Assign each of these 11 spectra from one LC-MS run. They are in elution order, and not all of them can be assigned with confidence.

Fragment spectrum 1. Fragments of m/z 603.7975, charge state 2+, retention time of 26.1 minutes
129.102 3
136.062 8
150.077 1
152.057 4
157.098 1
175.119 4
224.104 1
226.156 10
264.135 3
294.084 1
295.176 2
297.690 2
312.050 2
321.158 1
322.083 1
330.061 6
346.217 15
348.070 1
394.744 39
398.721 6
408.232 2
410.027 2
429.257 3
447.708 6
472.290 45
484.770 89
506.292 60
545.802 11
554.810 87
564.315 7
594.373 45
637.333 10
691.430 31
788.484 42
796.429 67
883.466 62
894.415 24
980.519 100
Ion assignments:
175.119 y1
472.290 y4
894.415 y8
447.708 y8²⁺
226.156 b2
796.429 y8-H3PO4
398.721 y8-H3PO4²⁺
883.466 y9-H3PO4
980.519 y10-H3PO4
295.176 b3-H2O
637.333 b7-H3PO4
554.810 prec-H3PO4²⁺
Peptide candidates:
1. KPSPSAS(ph)PTVR [medium, 75%]
2. KPSPS(ph)ASPTVR [very low, 20%]
The fragments leave the site open.

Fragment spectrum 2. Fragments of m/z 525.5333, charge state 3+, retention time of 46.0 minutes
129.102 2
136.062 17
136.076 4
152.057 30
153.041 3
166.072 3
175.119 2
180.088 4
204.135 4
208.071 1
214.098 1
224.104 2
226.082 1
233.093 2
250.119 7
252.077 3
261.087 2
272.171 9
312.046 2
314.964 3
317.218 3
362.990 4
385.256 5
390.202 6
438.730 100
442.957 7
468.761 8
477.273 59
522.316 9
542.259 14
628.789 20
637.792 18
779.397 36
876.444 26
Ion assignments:
175.119 y1
272.171 y2
385.256 y3
522.316 y4
779.397 y6
390.202 y6²⁺
876.444 y7
438.730 y7²⁺
261.087 b2-NH3
250.119 a2
136.076 imm(Y)
Peptide candidates:
1. NYS(ph)SS(ph)PPC(cam)HLPR [low, 45%]
2. NYS(ph)S(ph)SPPC(cam)HLPR [very low, 30%]
3. NYSS(ph)S(ph)PPC(cam)HLPR [very low, 10%]
The fragments leave the site open.

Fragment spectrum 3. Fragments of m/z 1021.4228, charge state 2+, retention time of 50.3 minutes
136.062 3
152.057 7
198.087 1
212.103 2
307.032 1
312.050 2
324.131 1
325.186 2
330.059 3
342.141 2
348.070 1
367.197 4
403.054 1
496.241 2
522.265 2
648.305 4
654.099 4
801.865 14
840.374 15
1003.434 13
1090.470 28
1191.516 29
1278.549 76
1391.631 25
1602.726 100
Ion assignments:
367.197 y3
496.241 y4
840.374 y7
1003.434 y8
1090.470 y9
1191.516 y10
1278.549 y11
1391.631 y12
1602.726 y14
801.865 y14²⁺
342.141 b4-H3PO4
212.103 internal-PN
325.186 internal-PNL
Peptide candidates:
1. GS(ph)SQPNLSTSYSEQEYGK [low, 60%]
2. GSS(ph)QPNLSTSYSEQEYGK [very low, 35%]
The fragments leave the site open.

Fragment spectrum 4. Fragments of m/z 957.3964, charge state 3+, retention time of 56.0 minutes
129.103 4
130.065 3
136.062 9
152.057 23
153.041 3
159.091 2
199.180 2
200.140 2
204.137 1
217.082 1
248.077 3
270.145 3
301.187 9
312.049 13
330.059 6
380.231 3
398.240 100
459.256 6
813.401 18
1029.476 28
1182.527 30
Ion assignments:
204.137 y2
301.187 y3
398.240 y4
813.401 y8
1029.476 y10
129.103 y1-H2O
380.231 y4-H2O
200.140 internal-AK
217.082 internal-SE
159.091 imm(W)
Peptide candidates:
1. SAAKPEDNWGWSDS(ph)ETSEESAQPPGK [very low, 20%]
2. SAAKPEDNWGWS(ph)DSETSEESAQPPGK [very low, 20%]
3. S(ph)AAKPEDNWGWSDSETSEESAQPPGK [very low, 10%]
The fragments leave the site open.

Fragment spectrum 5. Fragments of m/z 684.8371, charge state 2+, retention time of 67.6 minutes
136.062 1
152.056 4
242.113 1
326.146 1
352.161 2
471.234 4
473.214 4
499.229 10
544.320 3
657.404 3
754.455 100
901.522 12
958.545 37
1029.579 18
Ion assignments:
544.320 y5
657.404 y6
754.455 y7
901.522 y8
958.545 y9
1029.579 y10
242.113 b3-H3PO4
Peptide candidates:
1. TS(ph)AAGFPLVAAQR [medium, 65%]
2. T(ph)SAAGFPLVAAQR [very low, 35%]
The fragments leave the site open.

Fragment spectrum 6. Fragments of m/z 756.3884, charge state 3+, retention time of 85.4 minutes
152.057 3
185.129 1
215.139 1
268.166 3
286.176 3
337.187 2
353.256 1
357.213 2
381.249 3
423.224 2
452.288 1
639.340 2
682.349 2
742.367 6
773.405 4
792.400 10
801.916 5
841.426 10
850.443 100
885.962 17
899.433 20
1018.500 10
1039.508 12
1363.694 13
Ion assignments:
423.224 y3
1039.508 y9
1363.694 y12
682.349 y12²⁺
899.433 y16²⁺
185.129 b2
286.176 b3
773.405 y14-H3PO4²⁺
801.916 y15-H3PO4²⁺
850.443 y16-H3PO4²⁺
885.962 y17-H3PO4²⁺
268.166 b3-H2O
381.249 b4-H2O
452.288 b5-H2O
215.139 internal-LT
Peptide candidates:
1. ALTLAPGLS(ph)PARPLFGSDFEK [fairly high, 90%]
Modifications: phosphorylation on S9
Calculated mass: 2266.1399 Da
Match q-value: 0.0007

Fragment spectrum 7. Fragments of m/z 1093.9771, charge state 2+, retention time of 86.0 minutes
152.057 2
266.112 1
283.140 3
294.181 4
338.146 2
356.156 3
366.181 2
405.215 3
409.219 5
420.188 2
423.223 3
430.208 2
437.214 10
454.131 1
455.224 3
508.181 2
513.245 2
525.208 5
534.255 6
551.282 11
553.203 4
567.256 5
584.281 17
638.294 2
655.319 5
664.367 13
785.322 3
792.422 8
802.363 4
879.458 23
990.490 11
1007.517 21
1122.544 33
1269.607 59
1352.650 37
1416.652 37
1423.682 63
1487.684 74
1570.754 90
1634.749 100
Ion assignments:
294.181 y2
423.223 y3
551.282 y4
664.367 y5
792.422 y6
879.458 y7
1007.517 y8
1122.544 y9
1269.607 y10
1416.652 y11
1487.684 y12
1634.749 y13
454.131 b4
553.203 b5
405.215 y3-H2O
534.255 y4-NH3
990.490 y8-NH3
1352.650 y11-CH4SO
1423.682 y12-CH4SO
1570.754 y13-CH4SO
356.156 b4-H3PO4
455.224 b5-H3PO4
525.208 a5
Peptide candidates:
1. ATS(ph)NVFAM(ox)FDQSQIQEFK [low, 60%]
2. AT(ph)SNVFAM(ox)FDQSQIQEFK [very low, 35%]
The fragments leave the site open.

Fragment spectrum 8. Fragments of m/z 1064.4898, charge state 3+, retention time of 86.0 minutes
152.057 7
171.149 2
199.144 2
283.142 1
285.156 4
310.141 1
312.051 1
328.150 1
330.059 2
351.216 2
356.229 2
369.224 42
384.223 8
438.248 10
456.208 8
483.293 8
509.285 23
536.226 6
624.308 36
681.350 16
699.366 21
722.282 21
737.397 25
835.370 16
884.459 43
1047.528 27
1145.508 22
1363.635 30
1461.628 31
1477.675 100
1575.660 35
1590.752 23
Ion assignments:
369.224 y3
536.226 y4
722.282 y6
835.370 y7
1145.508 y9
1461.628 y12
1575.660 y13
199.144 b2
384.223 b4
483.293 b5
699.366 b7
351.216 y3-H2O
438.248 y4-H3PO4
509.285 y5-H3PO4
624.308 y6-H3PO4
737.397 y7-H3PO4
884.459 y8-H3PO4
1047.528 y9-H3PO4
1363.635 y12-H3PO4
1477.675 y13-H3PO4
1590.752 y14-H3PO4
681.350 b7-H2O
171.149 a2
356.229 a4
285.156 internal-VAN
310.141 internal-PET-H2O
328.150 internal-PET
456.208 internal-PETQ
Peptide candidates:
1. VVANVSEPETQYSVLNSNDYFIDAS(ph)PPR [high, 99%]
Modifications: phosphorylation on S25
Calculated mass: 3190.4496 Da
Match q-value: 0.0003

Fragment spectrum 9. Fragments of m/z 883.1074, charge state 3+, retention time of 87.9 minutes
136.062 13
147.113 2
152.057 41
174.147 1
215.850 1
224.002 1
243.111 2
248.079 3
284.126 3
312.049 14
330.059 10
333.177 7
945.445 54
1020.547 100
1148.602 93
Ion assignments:
147.113 y1
333.177 y3
1020.547 y9
1148.602 y10
945.445 b9
284.126 internal-PGE
Peptide candidates:
1. KPS(ph)PTPGSLPGEGTLQSLTC(cam)LIGEK [very low, 35%]
2. KPSPT(ph)PGSLPGEGTLQSLTC(cam)LIGEK [very low, 20%]
3. KPSPTPGS(ph)LPGEGTLQSLTC(cam)LIGEK [very low, 5%]
The fragments leave the site open.

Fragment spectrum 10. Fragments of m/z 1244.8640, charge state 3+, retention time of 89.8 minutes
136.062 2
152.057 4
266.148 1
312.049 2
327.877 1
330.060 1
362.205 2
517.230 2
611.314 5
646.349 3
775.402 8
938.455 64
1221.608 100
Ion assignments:
362.205 y3
646.349 y6
775.402 y7
938.455 y8
1221.608 y11
611.314 y11²⁺
517.230 b5
Peptide candidates:
1. SLNSDVS(ph)C(cam)PFLESDLAYSDDDTPSVYENGLSQK [very low, 15%]
2. SLNSDVSC(cam)PFLESDLAYS(ph)DDDTPSVYENGLSQK [very low, 15%]
3. SLNSDVSC(cam)PFLES(ph)DLAYSDDDTPSVYENGLSQK [very low, 10%]
4. SLNSDVSC(cam)PFLESDLAYSDDDT(ph)PSVYENGLSQK [very low, 10%]
The fragments leave the site open.

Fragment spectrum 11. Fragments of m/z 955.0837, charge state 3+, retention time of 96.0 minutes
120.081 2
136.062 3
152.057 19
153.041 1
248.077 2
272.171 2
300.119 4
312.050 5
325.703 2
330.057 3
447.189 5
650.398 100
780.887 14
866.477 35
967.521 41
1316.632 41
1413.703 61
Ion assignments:
272.171 y2
650.398 y6
325.703 y6²⁺
866.477 y8
967.521 y9
1413.703 y13
780.887 y14²⁺
300.119 internal-PSD
447.189 internal-FPSD
120.081 imm(F)
Peptide candidates:
1. TS(ph)FDQDSDVDIFPSDFTSEPPALPR [low, 45%]
2. TSFDQDS(ph)DVDIFPSDFTSEPPALPR [very low, 35%]
3. T(ph)SFDQDSDVDIFPSDFTSEPPALPR [very low, 10%]
The fragments leave the site open.

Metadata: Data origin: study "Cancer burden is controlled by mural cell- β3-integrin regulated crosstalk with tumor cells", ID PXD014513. Organism: Mus musculus. Lysis in 8 M urea, dilution to 2 M with HEPES, trypsin digestion, Oasis-HLB desalting, TiO2 phosphopeptide enrichment; LC-MS/MS on Q Exactive Plus. Enzyme: trypsin. Which instrument? Q Exactive Plus.